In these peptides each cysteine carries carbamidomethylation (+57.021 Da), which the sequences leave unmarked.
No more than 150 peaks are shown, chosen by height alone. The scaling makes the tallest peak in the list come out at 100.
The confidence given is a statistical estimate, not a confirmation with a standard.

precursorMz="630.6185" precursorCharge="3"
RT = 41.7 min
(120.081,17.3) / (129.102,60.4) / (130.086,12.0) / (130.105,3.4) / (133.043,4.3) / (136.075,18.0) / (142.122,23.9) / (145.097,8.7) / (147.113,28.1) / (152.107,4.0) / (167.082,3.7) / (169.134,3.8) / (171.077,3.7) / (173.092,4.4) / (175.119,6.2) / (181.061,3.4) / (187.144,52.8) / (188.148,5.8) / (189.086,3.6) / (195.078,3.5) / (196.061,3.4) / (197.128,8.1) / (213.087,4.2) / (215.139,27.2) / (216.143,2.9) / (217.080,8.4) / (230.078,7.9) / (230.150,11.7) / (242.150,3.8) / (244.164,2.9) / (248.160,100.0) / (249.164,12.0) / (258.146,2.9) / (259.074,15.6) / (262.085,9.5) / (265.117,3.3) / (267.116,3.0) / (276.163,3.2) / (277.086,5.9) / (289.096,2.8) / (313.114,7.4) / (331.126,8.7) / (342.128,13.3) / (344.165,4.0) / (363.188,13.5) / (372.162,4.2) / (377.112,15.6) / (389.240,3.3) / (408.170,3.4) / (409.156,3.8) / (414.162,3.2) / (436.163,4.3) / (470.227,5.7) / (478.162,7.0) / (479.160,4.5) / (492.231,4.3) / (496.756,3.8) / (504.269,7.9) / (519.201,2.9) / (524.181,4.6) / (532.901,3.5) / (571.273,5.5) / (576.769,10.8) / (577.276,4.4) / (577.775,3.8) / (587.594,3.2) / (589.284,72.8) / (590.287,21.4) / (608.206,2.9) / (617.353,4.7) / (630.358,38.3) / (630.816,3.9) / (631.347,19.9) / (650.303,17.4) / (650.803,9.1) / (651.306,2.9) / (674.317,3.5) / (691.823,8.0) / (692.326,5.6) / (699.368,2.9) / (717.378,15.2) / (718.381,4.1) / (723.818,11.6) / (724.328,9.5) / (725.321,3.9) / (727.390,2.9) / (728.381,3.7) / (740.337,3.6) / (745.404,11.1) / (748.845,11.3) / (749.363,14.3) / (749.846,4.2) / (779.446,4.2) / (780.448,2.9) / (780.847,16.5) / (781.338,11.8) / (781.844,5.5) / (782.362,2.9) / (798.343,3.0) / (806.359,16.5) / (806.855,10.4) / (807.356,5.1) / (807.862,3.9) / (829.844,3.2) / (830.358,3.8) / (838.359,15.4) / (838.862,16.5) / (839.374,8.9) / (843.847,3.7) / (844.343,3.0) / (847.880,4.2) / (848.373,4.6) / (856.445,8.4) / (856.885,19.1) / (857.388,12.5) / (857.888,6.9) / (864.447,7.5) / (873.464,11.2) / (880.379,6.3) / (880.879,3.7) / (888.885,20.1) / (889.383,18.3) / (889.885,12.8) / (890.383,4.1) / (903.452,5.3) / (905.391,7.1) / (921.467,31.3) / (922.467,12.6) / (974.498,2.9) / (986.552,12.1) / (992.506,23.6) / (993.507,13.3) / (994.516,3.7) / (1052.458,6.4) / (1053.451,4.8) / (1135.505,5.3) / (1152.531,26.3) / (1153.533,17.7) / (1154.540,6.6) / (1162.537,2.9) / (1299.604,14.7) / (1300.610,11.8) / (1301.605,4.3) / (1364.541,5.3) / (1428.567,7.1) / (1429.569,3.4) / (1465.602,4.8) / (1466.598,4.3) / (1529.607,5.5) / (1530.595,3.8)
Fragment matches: 147.113 y1 | 248.160 y2 | 363.188 y3 | 492.231 y4 | 589.284 y5 | 717.378 y6 | 864.447 y7 | 921.467 y8 | 992.506 y9 | 496.756 y9^2+ | 1152.531 y10 | 576.769 y10^2+ | 1299.604 y11 | 650.303 y11^2+ | 723.818 y12^2+ | 780.847 y13^2+ | 838.359 y14^2+ | 888.885 y15^2+ | 215.139 b2 | 129.102 y1-H2O | 130.086 y1-NH3 | 230.150 y2-H2O | 173.092 y3-H2O^2+ | 571.273 y5-H2O | 699.368 y6-H2O | 903.452 y8-H2O | 974.498 y9-H2O | 1135.505 y10-NH3 | 691.823 y12-CH4SO^2+ | 748.845 y13-CH4SO^2+ | 806.359 y14-CH4SO^2+ | 829.844 y14-NH3^2+ | 856.885 y15-CH4SO^2+ | 197.128 b2-H2O | 674.317 b6-CH4SO | 187.144 a2 | 189.086 int TD-CO | 217.080 int TD | 230.078 int DN | 262.085 int NM(+15.99) | 289.096 int CAG | 313.114 int TDN-H2O | 331.126 int TDN | 342.128 int PED | 377.112 int DNM(+15.99) | 409.156 int NM(+15.99)F | 436.163 int FCAG | 470.227 int KPED | 478.162 int TDNM(+15.99) | 524.181 int DNM(+15.99)F | 120.081 immonium F | 133.043 immonium C(cam) | 130.105 y1-H2O 13C | 188.148 a2 13C | 216.143 b2 13C | 249.164 y2 13C | 577.276 y10^2+ 13C | 577.775 y10^2+ 13C2 | 590.287 y5 13C | 650.803 y11^2+ 13C | 651.306 y11^2+ 13C2 | 692.326 y12-CH4SO^2+ 13C | 718.381 y6 13C | 806.855 y14-CH4SO^2+ 13C | 807.356 y14-CH4SO^2+ 13C2 | 807.862 y14-CH4SO^2+ 13C3 | 838.862 y14^2+ 13C | 857.388 y15-CH4SO^2+ 13C | 857.888 y15-CH4SO^2+ 13C2 | 889.383 y15^2+ 13C | 889.885 y15^2+ 13C2 | 890.383 y15^2+ 13C3 | 922.467 y8 13C | 993.507 y9 13C | 994.516 y9 13C2 | 1153.533 y10 13C | 1154.540 y10 13C2 | 1300.610 y11 13C | 1301.605 y11 13C2
Top hit: ITDNM(+15.99)FCAGFKPEDTK (99%)
PTMs: oxidation on M5
Chemical formula: C81H124N20O28S2
Calculated monoisotopic mass: 1888.8335 Da
Precursor error: +0.1 ppm
Matched intensity: 70%
Backbone bonds with an ion: 15 of 15
Organism: Dicentrarchus labrax
Precursor neutral mass: 1888.834 Da

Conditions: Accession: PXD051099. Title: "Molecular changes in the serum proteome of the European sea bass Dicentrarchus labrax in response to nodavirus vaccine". The sample was obtained from Dicentrarchus labrax. The study characterises the serum proteome of European sea bass by shotgun proteomics and compares serum from fish vaccinated against red-spotted grouper nervous necrosis nodavirus (RGNNV) with serum from unvaccinated fish. The protein sample was treated with trypsin for digestion. MS instrument: Orbitrap Exploris 480.